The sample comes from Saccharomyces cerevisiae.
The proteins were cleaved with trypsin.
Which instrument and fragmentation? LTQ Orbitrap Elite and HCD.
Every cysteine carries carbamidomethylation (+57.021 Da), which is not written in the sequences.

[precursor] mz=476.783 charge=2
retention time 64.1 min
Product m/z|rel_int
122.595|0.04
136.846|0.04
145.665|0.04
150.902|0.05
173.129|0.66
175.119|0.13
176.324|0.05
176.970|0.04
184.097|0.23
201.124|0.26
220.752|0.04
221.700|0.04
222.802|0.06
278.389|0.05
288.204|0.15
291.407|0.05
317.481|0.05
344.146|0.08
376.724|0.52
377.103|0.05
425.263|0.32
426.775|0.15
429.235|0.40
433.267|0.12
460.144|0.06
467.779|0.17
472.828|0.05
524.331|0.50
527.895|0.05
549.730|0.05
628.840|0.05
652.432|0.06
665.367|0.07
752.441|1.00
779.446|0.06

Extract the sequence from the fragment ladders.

A neutral mass of 951.551 Da follows from the precursor at m/z 476.783 with charge 2+.

Reading from the C-terminal end, the y series starts at water plus a proton (19.018):
y1 175.119: +156.101 = R
y2 288.204: +113.085 = L/I
y3 425.263: +137.059 = H
y4 524.331: +99.068 = V
y 752.441: +228.110 = a mass that would fit D + L/I, or E + V, or M + P
Delta mass, final y ion to intact peptide (MH+): 200.12 = a mass that would fit L/I + S, or T + V

We read the b series from the N-terminus, starting from a proton (1.007):
b2 201.124: +200.117 = a mass that would fit L/I + S, or T + V
b 429.235: +228.111 = a mass that would fit D + L/I, or E + V, or M + P
b 665.367: +236.132 = a mass that would fit H + V
Gap between the last b ion and the whole peptide (MH+, less water): 269.18 = a mass that would fit L/I + R

From these steps alone: {200.117}{228.111}VHLR. L is written for L/I.

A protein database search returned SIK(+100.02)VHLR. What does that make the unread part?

200.117 Da is SI, whose residues add up to 200.116.
228.111 Da is K(+100.02), whose residues add up to 228.111.
Calculated mass 951.550 Da; observed 951.551 Da.

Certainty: very likely
Fragment matches: 173.129 (a(2)), 175.119 (y(1)), 201.124 (b(2)), 288.204 (y(2)), 376.724 (y(5)^2), 425.263 (y(3)), 429.235 (b(3)), 433.267 (y(6)^2), 467.779 (precursor-H2O^2), 524.331 (y(4)), 665.367 (b(5)), 752.441 (y(5))